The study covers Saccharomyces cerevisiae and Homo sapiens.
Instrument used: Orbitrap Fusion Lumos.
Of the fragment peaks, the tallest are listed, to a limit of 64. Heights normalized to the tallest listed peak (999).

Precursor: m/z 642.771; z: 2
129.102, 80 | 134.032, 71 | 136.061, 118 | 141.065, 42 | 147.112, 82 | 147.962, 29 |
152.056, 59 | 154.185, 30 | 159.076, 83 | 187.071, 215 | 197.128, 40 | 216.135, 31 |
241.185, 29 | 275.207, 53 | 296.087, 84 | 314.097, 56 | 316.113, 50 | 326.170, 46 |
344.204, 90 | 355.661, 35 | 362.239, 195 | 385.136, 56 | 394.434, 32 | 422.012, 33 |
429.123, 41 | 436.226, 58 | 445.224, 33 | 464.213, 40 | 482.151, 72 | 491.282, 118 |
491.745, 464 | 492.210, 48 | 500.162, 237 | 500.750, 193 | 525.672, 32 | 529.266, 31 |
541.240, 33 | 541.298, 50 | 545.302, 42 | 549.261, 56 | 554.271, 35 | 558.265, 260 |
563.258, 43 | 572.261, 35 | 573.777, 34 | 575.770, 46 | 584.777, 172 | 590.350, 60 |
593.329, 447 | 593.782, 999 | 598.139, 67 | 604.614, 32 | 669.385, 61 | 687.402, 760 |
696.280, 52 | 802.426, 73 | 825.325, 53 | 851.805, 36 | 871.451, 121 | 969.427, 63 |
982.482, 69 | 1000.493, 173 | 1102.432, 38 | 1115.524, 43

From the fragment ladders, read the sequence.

Charge 2+ and m/z 642.771 put the neutral mass of the precursor at 1283.527 Da.

y series, read from the C-terminus, starting from water plus a proton (19.018):
y1 147.112: +128.094 = K
y2 275.207: +128.095 = K
y3 362.239: +87.032 = S
y4 491.282: +129.043 = E
y5 590.350: +99.068 = V
y6 687.402: +97.052 = P
y7 802.426: +115.024 = D
y8 969.427: +167.001 = S(+79.97)
Taking the last y ion from MH+ leaves 315.11 = a gap that fits E + W (order open)

The b series is read from the N-terminus and starts from a proton (1.007):
b(n) 187.071: +186.064 = a gap that fits W, or A + D, or E + G (order open)
b(n) 316.113: +129.042 = E
b(n) 598.139: +282.026 = a gap of unknown composition

Combined: (186.064 Da)ES(ph)DPVESKK. These steps give only the mass of each gap.

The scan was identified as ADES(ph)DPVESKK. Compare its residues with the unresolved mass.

The gap of 186.064 is AD, calculated 186.064.
Peptide mass: 1283.528 Da (calculated).

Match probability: 99%
Peak labels: 147.112 [y1]; 275.207 [y2]; 362.239 [y3]; 491.282 [y4]; 590.350 [y5]; 687.402 [y6]; 344.204 [y6++]; 802.426 [y7]; 969.427 [y8]; 187.071 [b2]; 316.113 [b3]; 598.139 [b5]; 129.102 [y1-H2O]; 669.385 [y6-H2O]; 871.451 [y8-H3PO4]; 436.226 [y8-H3PO4++]; 1000.493 [y9-H3PO4]; 500.750 [y9-H3PO4++]; 1115.524 [y10-H3PO4]; 558.265 [y10-H3PO4++]; 385.136 [b4-H3PO4]; 500.162 [b5-H3PO4]; 696.280 [b7-H3PO4]; 825.325 [b8-H3PO4]; 159.076 [a2]; 593.782 [parent-H3PO4++]; 197.128 [internal PV]; 216.135 [internal SK]; 326.170 [internal PVE]; 541.298 [internal PVESK]